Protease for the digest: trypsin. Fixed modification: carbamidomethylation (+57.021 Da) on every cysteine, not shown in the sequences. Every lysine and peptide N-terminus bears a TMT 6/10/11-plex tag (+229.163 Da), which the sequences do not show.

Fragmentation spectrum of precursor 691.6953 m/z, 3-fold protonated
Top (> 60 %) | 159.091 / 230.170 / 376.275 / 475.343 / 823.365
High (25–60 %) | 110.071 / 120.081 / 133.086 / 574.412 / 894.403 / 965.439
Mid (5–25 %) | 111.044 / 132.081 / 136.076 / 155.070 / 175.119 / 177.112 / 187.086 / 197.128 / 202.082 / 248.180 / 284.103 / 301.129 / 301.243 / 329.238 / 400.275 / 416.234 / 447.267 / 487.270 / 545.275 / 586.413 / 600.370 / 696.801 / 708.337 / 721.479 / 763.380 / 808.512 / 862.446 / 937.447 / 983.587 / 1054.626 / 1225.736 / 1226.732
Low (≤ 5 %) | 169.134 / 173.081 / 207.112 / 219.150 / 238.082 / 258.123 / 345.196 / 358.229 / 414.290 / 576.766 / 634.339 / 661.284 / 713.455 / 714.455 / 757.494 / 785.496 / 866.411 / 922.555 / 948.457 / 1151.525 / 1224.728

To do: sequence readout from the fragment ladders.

Precursor m/z 691.6953, charge 3+, neutral mass 2072.064 Da.

y-ion series, C-terminus onward, starting at 19.018 (water plus a proton):
y1 376.275: +357.257 = K(+229.16)
y2 475.343: +99.068 = V
y3 574.412: +99.069 = V
y4 721.479: +147.067 = F
y5 808.512: +87.033 = S
y6 922.555: +114.043 = N
Step from the last y ion to MH+: 1150.52 = an unresolved gap

b ions read from the N-terminal end; the starting point is a proton (1.007):
b? 416.234: +415.227 = a gap consistent with W, or A + D, or E + G, after taking off the terminal +229.16
b? 545.275: +129.041 = E
b? 708.337: +163.062 = Y
b? 823.365: +115.028 = D
b? 894.403: +71.038 = A
b? 965.439: +71.036 = A
b? 1151.525: +186.086 = W

Result: [415.227 Da]EYDAAWNSFVVK, incomplete where a mass is shown.

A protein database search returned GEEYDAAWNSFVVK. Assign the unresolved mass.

- (tmt)-GE: calculated 415.227, observed 415.227
Total: 2072.062 Da calculated, 2072.064 Da from the precursor.

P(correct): 99%
Explained peaks: 159.09 is immonium W, 376.28 is y(1), 475.34 is y(2), 230.17 is whole tag, 823.37 is b(5), 965.44 is b(7), 574.41 is y(3), 894.40 is b(6), 120.08 is immonium F, 545.28 is b(3), 721.48 is y(4), 808.51 is y(5), 136.08 is immonium Y, 202.08 is int NS, 416.23 is b(2), 301.13 is int WN, 937.45 is a(7), 708.34 is b(4), 922.56 is y(6), 1151.53 is b(8), 258.12 is int AW, 866.41 is a(6)